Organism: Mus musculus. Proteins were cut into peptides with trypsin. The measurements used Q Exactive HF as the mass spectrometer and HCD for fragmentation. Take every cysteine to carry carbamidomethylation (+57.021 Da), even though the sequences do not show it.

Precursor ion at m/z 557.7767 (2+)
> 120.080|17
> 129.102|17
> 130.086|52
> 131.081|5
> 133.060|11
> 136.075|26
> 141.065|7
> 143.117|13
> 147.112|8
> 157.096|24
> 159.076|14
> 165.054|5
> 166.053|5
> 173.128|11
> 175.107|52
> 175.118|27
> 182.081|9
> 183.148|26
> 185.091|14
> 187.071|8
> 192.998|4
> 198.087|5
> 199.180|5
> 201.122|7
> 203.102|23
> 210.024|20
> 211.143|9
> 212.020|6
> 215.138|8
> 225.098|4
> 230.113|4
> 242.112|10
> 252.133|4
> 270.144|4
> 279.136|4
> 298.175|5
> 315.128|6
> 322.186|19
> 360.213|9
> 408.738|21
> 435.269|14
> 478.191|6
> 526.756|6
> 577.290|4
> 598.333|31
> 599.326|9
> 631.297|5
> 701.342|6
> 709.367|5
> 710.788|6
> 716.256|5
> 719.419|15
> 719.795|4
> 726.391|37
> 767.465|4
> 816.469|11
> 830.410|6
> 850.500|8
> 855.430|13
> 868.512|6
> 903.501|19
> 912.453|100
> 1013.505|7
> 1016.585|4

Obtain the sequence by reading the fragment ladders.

From precursor m/z 557.7767 and charge 2+, the neutral mass comes to 1113.539 Da.

y-ion series, C-terminus onward, starting at 19.018 (water plus a proton):
y1 175.118: +156.100 = R
y2 322.186: +147.068 = F
y3 435.269: +113.083 = L/I
y4 598.333: +163.064 = Y
y5 726.391: +128.058 = Q
y6 855.430: +129.039 = E
y7 912.453: +57.023 = G
y8 1013.505: +101.052 = T
Taking the last y ion from MH+ leaves 101.04 = T

Match: TTGEQYIFR, calculated mass 1113.545 Da. The ladders do not distinguish L from I.

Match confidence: 99%
Peak labels: y1 at 175.118; y2 at 322.186; y3 at 435.269; y4 at 598.333; y5 at 726.391; y6 at 855.430; y7 at 912.453; y8 at 1013.505; b2 at 203.102; y5-NH3 at 709.367; b2-H2O at 185.091; b3-H2O at 242.112; a2 at 175.107; int(TG-CO) at 131.081; int(TG-H2O) at 141.065; int(TG) at 159.076; int(GE) at 187.071; int(GEQ) at 315.128; int(GEQY) at 478.191; F immonium at 120.080; Y immonium at 136.075